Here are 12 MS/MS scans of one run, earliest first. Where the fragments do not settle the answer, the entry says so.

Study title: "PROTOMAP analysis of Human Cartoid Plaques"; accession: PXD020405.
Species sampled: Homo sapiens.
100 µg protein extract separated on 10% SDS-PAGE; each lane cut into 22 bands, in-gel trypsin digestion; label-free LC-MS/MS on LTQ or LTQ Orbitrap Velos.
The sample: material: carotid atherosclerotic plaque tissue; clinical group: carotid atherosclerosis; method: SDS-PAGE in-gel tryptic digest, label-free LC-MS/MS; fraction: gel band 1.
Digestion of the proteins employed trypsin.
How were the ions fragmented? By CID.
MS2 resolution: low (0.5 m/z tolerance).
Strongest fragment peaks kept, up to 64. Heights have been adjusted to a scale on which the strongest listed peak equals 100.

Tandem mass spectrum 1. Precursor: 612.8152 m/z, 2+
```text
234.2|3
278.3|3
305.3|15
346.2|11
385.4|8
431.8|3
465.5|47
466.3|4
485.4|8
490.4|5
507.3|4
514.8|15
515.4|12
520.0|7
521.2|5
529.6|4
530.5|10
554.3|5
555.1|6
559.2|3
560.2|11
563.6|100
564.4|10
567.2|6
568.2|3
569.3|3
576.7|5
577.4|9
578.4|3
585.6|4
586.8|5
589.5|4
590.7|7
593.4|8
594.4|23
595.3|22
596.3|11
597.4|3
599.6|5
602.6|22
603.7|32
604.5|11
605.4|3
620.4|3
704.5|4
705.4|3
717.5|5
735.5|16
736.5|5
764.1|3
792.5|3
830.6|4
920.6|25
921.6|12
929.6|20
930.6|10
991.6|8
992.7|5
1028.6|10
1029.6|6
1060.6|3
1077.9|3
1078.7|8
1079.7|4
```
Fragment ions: {"563.6": "y10^2+", "465.5": "y8^2+", "603.7": "parent-H2O^2+", "920.6": "b8", "929.6": "y8", "735.5": "y7", "305.3": "y3", "921.6": "b8 M+1", "1028.6": "y9", "930.6": "y8 M+1", "577.4": "a5", "991.6": "b9", "1078.7": "b10", "1029.6": "y9 M+1", "717.5": "y7-H2O", "992.7": "b9 M+1", "490.4": "b4", "736.5": "y7 M+1", "1079.7": "b10 M+1", "704.5": "b6", "605.4": "b5", "278.3": "b3-H2O", "234.2": "y2", "620.4": "y6", "1060.6": "b10-H2O"}
Putative peptide: VPVH(cam)DVTDASK
Assignment confidence: medium, 75%
Also possible: none found

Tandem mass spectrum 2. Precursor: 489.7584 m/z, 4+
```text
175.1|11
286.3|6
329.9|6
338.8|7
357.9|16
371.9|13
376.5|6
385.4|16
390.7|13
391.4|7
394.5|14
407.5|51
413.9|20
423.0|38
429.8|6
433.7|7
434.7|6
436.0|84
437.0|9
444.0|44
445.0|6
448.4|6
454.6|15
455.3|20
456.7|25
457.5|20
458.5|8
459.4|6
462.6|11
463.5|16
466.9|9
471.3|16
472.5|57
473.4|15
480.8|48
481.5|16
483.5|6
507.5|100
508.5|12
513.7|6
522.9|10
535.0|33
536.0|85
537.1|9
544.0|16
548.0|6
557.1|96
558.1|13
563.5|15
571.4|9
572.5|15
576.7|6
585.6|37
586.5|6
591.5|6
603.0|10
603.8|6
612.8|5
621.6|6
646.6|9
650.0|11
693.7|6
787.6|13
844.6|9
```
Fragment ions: {"507.5": "y10^2+", "557.1": "y11^2+", "472.5": "b8^2+", "407.5": "y8^2+", "423.0": "b7^2+", "456.7": "y9^2+", "572.5": "b10^2+", "371.9": "y11^3+", "650.0": "y12^2+", "522.9": "b9^2+", "571.4": "b5"}
Putative peptide: VRGEESE(cam)VTVGGLEPGRK
Assignment confidence: very low, 25%
Also possible: VRGEESEVTVGGLE(cam)PGRK [very low, 5%]

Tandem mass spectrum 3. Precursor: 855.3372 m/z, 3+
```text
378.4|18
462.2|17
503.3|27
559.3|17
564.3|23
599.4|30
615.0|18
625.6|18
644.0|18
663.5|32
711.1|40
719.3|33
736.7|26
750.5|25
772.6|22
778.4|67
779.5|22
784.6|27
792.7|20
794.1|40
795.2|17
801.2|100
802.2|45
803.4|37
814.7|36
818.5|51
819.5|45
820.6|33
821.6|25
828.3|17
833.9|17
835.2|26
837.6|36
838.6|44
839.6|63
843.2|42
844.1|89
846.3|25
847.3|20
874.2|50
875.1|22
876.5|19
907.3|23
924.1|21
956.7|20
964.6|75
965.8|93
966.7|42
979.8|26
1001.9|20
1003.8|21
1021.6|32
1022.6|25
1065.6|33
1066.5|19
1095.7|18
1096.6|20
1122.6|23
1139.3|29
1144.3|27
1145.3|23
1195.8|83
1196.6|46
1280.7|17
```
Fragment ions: {"801.2": "b13^2+", "1195.8": "b20^2+", "964.6": "y8", "778.4": "y6", "818.5": "b7", "874.2": "y14^2+", "794.1": "y13^2+", "1065.6": "y9", "719.3": "b6", "663.5": "y5", "1139.3": "b19^2+", "1144.3": "y19-H2O^2+", "503.3": "y4", "736.7": "y12^2+", "750.5": "b12^2+", "907.3": "y7", "779.5": "y6 M+1", "1003.8": "y16^2+", "1066.5": "y9 M+1", "615.0": "y10^2+", "559.3": "b5"}
Putative peptide: C(cam)VNGQC(cam)VC(cam)DE(cam)GYTGEDC(cam)SQLR
Assignment confidence: very low, 35%
Also possible: C(cam)VNGQC(cam)VC(cam)D(cam)EGYTGEDC(cam)SQLR [very low, 30%]; C(cam)VNGQC(cam)VC(cam)DEGYTGE(cam)DC(cam)SQLR [very low, 5%]

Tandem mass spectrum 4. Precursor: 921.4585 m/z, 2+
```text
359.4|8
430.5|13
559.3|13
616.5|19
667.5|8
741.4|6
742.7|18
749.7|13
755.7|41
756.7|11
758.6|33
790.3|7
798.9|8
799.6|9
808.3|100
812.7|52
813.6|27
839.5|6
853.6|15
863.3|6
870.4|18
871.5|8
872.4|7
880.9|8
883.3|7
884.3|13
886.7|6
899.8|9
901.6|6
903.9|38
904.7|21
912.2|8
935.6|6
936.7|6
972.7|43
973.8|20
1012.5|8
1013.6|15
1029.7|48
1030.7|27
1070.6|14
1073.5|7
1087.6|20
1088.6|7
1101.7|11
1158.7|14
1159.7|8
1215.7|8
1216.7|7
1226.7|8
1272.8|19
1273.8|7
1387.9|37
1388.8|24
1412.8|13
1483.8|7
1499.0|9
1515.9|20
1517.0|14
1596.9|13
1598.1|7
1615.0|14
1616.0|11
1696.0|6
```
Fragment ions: {"808.3": "y14^2+", "812.7": "y7", "1029.7": "y9", "972.7": "y8", "1387.9": "y12", "758.6": "y13^2+", "1388.8": "y12 M+1", "1515.9": "y13", "973.8": "y8 M+1", "616.5": "y5", "1272.8": "y11", "870.4": "b8", "853.6": "b8-NH3", "1013.6": "b9-NH3", "1517.0": "y13 M+1", "1615.0": "y14", "1158.7": "y10", "430.5": "y4", "749.7": "y13-H2O^2+", "1596.9": "b14", "1412.8": "b12", "1616.0": "y14 M+1", "1159.7": "y10 M+1", "1226.7": "b11", "1012.5": "b9-H2O", "871.5": "b8 M+1", "359.4": "y3", "667.5": "b6-NH3", "1598.1": "b14 M+1", "1483.8": "b13", "1273.8": "y11 M+1", "1696.0": "b15", "863.3": "y15-H2O^2+"}
Putative peptide: VQVQDNEGC(cam)PVE(cam)ALVK
Assignment confidence: medium, 75%
Also possible: none found

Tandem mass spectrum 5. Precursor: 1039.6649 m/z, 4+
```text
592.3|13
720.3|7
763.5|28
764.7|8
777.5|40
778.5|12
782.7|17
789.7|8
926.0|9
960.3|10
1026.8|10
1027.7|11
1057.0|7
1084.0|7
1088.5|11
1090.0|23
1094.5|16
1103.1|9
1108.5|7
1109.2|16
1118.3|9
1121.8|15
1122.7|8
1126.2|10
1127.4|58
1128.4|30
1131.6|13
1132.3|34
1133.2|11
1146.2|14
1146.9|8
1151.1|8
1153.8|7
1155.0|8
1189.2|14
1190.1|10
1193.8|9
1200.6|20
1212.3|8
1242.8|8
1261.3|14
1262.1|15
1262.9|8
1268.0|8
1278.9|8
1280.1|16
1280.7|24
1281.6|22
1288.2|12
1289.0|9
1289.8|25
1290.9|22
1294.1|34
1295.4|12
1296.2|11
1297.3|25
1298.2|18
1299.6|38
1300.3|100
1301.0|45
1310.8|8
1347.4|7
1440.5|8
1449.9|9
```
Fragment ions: {"1127.4": "b29^3+", "777.5": "y7", "1299.6": "y34^3+", "1289.8": "b22^2+", "1280.1": "b33^3+", "1146.2": "b30^3+ or y30^3+", "592.3": "y5", "778.5": "y7 M+1", "960.3": "b25^3+", "1268.0": "y22^2+", "1347.4": "y24^2+", "1153.8": "y20^2+", "1108.5": "y29^3+"}
Putative peptide: C(cam)VDGQC(cam)IC(cam)HEGFTGLDC(cam)GQHSC(cam)PSDC(cam)NNLGQC(pam)VSGR
Assignment confidence: very low, 35%
Also possible: none found

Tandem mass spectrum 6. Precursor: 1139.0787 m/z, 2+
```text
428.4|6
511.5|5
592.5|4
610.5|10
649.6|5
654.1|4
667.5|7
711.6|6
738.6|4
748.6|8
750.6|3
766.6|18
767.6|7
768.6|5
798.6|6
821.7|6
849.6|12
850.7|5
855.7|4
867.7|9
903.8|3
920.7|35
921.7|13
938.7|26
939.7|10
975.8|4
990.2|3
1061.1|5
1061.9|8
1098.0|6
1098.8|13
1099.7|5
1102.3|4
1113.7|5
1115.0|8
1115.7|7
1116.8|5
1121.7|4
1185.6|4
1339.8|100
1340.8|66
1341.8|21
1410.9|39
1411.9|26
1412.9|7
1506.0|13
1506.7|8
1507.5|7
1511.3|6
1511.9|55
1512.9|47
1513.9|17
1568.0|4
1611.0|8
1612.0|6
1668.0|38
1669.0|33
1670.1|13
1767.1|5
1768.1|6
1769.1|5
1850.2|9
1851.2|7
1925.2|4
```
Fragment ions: {"1339.8": "y12", "1340.8": "y12 M+1", "1511.9": "y14", "1512.9": "y14 M+1", "1410.9": "y13", "1668.0": "y16", "920.7": "b11-H2O", "1669.0": "y16 M+1", "938.7": "b11", "1411.9": "y13 M+1", "766.6": "b9", "921.7": "b11-H2O M+1", "849.6": "b10-H2O", "939.7": "b11 M+1", "610.5": "b7", "867.7": "b10", "1850.2": "b19", "1611.0": "y15", "748.6": "b9-H2O", "667.5": "b8", "1851.2": "b19 M+1", "767.6": "b9 M+1", "1768.1": "y17 M+1", "428.4": "y4", "1612.0": "y15 M+1", "511.5": "b6", "1767.1": "y17", "768.6": "y7", "850.7": "b10-H2O M+1", "649.6": "b8-H2O", "1061.1": "y21^2+", "1113.7": "y10", "855.7": "y8", "738.6": "a9", "592.5": "b7-H2O", "1925.2": "y19", "750.6": "y7-H2O"}
Putative peptide: VGPVSAVGVTAPEEESPD(cam)APLAK
Assignment confidence: low, 40%
Also possible: VGPVSAVGVTAPEEE(cam)SPDAPLAK [very low, 15%]; VGPVSAVGVTAPEE(cam)ESPDAPLAK [very low, 15%]

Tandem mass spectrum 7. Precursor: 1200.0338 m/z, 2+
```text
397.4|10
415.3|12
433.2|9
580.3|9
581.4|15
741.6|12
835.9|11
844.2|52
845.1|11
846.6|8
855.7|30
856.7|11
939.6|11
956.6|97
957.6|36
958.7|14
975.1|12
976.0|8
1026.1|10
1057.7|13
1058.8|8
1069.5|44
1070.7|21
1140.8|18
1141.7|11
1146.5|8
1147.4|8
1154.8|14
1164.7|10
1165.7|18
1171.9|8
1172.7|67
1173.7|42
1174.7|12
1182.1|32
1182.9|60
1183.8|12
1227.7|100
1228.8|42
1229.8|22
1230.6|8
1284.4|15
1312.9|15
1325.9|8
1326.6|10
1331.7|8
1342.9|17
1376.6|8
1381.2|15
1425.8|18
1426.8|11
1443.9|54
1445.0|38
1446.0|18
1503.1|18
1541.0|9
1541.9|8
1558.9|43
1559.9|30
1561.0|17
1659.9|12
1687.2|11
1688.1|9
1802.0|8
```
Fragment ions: {"1227.7": "y11", "956.6": "y8", "1172.7": "b10", "1443.9": "y13", "844.2": "y15^2+", "1558.9": "y14", "1173.7": "b10 M+1", "1228.8": "y11 M+1", "1445.0": "y13 M+1", "957.6": "y8 M+1", "1559.9": "y14 M+1", "855.7": "y7", "1140.8": "y10", "1425.8": "b13-H2O or y13-H2O", "1342.9": "y12", "581.4": "y5", "1057.7": "b9", "741.6": "y6", "975.1": "y17^2+", "856.7": "y7 M+1", "939.6": "b8-NH3 or y8-NH3", "1141.7": "y10 M+1", "397.4": "y3", "433.2": "b4-H2O", "580.3": "b5-H2O", "1058.8": "b9 M+1", "1802.0": "y16", "1325.9": "y12-NH3"}
Putative peptide: (fo)-SFSTFDKDTDSAITNC(cam)ALSYK
Assignment confidence: fairly high, 85%
Also possible: none found
Monoisotopic mass: 2398.0635 Da | Order taken from the database: S1-T4, A12-I13, A17-L18, S19-K21

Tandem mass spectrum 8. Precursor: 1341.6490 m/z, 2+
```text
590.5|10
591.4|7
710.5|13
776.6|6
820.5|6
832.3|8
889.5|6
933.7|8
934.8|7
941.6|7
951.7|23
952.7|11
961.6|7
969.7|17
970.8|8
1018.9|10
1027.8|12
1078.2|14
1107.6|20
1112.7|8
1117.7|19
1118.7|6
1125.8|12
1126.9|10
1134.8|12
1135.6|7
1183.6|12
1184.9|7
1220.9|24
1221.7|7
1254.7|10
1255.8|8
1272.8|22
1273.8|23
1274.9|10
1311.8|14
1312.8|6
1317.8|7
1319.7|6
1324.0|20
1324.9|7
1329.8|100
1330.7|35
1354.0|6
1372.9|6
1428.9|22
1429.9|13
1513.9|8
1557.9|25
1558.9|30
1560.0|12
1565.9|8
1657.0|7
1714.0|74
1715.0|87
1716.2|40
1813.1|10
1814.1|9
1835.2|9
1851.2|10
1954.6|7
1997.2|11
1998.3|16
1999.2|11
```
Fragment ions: no ion series assigned
Putative peptide: unknown

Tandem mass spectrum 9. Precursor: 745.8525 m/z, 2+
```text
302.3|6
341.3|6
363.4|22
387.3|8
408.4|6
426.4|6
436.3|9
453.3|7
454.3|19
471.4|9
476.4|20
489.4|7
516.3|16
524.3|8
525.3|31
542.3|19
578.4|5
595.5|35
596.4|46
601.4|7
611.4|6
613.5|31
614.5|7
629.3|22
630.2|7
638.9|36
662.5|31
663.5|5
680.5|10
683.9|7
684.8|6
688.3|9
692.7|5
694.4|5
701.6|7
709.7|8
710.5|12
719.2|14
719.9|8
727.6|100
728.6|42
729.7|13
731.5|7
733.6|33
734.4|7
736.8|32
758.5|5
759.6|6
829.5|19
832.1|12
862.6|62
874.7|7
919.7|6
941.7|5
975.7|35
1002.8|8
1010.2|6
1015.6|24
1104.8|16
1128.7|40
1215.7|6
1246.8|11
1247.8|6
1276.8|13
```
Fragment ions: {"862.6": "y7", "1128.7": "b9", "638.9": "y10^2+", "975.7": "y8", "733.6": "y6", "736.8": "parent-H2O^2+", "662.5": "y5", "1015.6": "b8", "629.3": "b5", "363.4": "y3", "476.4": "y4", "829.5": "b7", "1104.8": "y9", "516.3": "b4", "1276.8": "y10", "387.3": "b3", "630.2": "b5 M+1", "734.4": "y6 M+1", "601.4": "a5", "1215.7": "b10", "611.4": "b5-H2O", "663.5": "y5 M+1", "758.5": "b6"}
Putative peptide: DVD(cam)EIEAWISEK
Assignment confidence: medium, 65%
Also possible: DVDE(cam)IEAWISEK [very low, 5%]

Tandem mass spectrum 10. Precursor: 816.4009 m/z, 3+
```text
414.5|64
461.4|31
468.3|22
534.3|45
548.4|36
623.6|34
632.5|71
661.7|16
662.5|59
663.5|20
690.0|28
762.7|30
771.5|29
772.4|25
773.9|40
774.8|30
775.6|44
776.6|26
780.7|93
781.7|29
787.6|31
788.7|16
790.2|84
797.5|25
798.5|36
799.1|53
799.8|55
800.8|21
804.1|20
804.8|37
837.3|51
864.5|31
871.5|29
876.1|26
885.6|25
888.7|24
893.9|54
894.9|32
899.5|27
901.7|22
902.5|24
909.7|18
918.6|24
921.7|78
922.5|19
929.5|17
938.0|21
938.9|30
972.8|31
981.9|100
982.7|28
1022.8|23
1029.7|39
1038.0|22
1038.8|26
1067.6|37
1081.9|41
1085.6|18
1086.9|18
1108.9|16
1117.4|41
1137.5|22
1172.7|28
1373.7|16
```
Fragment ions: {"981.9": "y16^2+", "780.7": "b14^2+", "662.5": "y5", "893.9": "b16^2+", "837.3": "b15^2+", "534.3": "y4", "775.6": "y6", "1081.9": "y18^2+", "1117.4": "y19^2+", "773.9": "y12^2+", "1029.7": "b10", "623.6": "b12^2+", "771.5": "b8-NH3 or b14-H2O^2+", "776.6": "y6 M+1", "888.7": "y7", "1137.5": "b20^2+", "1038.0": "y17^2+", "901.7": "b9", "468.3": "b5-H2O", "938.0": "y15^2+", "663.5": "y5 M+1", "1086.9": "b19^2+", "1373.7": "b13"}
Putative peptide: DVASLSSQLQDTQE(cam)LLQEETR
Assignment confidence: very low, 35%
Also possible: DVASLSSQLQD(cam)TQELLQEETR [very low, 35%]

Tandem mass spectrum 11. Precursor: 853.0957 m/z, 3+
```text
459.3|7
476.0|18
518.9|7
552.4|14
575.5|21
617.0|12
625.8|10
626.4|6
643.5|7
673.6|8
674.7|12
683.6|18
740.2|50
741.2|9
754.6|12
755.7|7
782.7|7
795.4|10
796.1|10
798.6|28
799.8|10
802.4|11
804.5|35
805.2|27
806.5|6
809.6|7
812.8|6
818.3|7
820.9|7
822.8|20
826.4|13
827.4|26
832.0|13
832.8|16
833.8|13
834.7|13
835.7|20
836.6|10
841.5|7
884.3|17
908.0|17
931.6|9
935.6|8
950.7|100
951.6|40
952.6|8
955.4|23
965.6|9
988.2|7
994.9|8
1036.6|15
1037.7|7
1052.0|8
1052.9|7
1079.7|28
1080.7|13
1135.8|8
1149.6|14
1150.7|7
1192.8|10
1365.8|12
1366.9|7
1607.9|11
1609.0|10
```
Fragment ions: {"950.7": "y8", "740.2": "b14^2+", "951.6": "y8 M+1", "804.5": "b15^2+", "1079.7": "y9", "575.5": "b11^2+", "683.6": "b13^2+", "476.0": "y8^2+", "1036.6": "b10", "1149.6": "b11", "552.4": "y4", "1080.7": "y9 M+1", "617.0": "b12-H2O^2+", "1365.8": "b13", "674.7": "b13-H2O^2+", "802.4": "b8", "1607.9": "b15", "625.8": "b12^2+", "1192.8": "y10", "1609.0": "b15 M+1", "965.6": "b9", "1366.9": "b13 M+1", "1037.7": "b10 M+1", "782.7": "y6", "1150.7": "b11 M+1", "459.3": "b5", "518.9": "b10^2+"}
Putative peptide: TVSGNTVE(me)YALTDLEPATEYTLR
Assignment confidence: medium, 70%
Also possible: none found

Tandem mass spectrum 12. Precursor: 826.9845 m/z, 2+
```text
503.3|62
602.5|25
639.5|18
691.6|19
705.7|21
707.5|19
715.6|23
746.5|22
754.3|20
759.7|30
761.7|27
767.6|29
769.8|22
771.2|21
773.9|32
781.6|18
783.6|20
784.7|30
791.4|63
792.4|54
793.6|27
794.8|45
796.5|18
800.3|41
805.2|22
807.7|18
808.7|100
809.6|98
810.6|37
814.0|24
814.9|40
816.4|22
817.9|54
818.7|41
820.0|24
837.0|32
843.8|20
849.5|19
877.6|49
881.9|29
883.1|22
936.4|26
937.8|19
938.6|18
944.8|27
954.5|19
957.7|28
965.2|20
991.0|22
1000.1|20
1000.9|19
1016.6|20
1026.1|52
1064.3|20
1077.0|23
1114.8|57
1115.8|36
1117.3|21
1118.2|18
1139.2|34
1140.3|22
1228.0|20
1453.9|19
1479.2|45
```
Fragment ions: {"503.3": "y4", "1114.8": "y10", "817.9": "parent-H2O^2+", "1479.2": "b14", "1115.8": "y10 M+1", "944.8": "y8", "602.5": "y5", "715.6": "y6", "843.8": "y7", "1228.0": "y11", "1453.9": "y13", "691.6": "b7-H2O"}
Putative peptide: QALLLGLTQLVE(cam)AAR
Assignment confidence: medium, 70%
Also possible: none found